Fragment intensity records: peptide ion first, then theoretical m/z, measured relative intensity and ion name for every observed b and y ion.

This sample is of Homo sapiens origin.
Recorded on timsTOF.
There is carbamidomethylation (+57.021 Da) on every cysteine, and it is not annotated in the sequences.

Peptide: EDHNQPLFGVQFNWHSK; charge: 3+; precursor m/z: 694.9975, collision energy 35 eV
```
(371.2037 76) y3
(382.1357 98) b3
(417.6907 81) b7++
(496.1786 58) b4
(557.2831 96) y4
(624.2372 68) b5
(671.3260 93) y5
(721.2900 74) b6
(794.4070 38) y13++
(818.3944 81) y6
(834.3741 46) b7
(851.4285 100) y14++
(946.4530 25) y7
(981.4424 59) b8
(1038.4640 67) b9
(1102.5428 32) y9
(1249.6113 62) y10
```

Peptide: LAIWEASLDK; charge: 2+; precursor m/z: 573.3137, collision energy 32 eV
```
(262.1397 100) y2
(533.2930 61) y5
(771.4036 74) b7
(848.4149 40) y7
(961.4989 80) y8
```

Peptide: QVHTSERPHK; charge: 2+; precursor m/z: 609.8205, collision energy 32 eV
```
(365.1932 100) b3
(666.3682 83) y5
(753.4002 58) y6
(854.4479 24) y7
(991.5068 24) y8
```

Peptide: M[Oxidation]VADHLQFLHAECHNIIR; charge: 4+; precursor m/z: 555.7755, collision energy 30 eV
```
(288.2030 35) y2
(401.2871 42) y3
(406.7134 51) y6++
(433.1751 47) b4
(506.7533 56) y8++
(515.3300 75) y4
(575.2827 100) y9++
(631.8248 62) y10++
(652.3889 44) y5
(683.3181 34) b6
(769.3882 75) y12++
(811.3767 39) b7
(812.4196 51) y6
(825.9303 74) y13++
(941.4622 76) y7
(958.4451 31) b8
(1012.4993 71) y8
(1071.5292 46) b9
```

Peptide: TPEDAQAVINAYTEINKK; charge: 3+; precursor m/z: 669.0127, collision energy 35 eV
```
(443.1772 35) b4
(448.2478 44) y7++
(502.3347 26) y4
(514.2144 60) b5
(540.7878 83) y9++
(631.3774 71) y5
(642.2729 70) b6
(682.3826 25) y12++
(713.3101 76) b7
(732.4250 30) y6
(812.3785 18) b8
(839.4440 100) y15++
(895.4883 56) y7
(966.5255 54) y8
(1080.5684 67) y9
(1110.5426 45) b11
```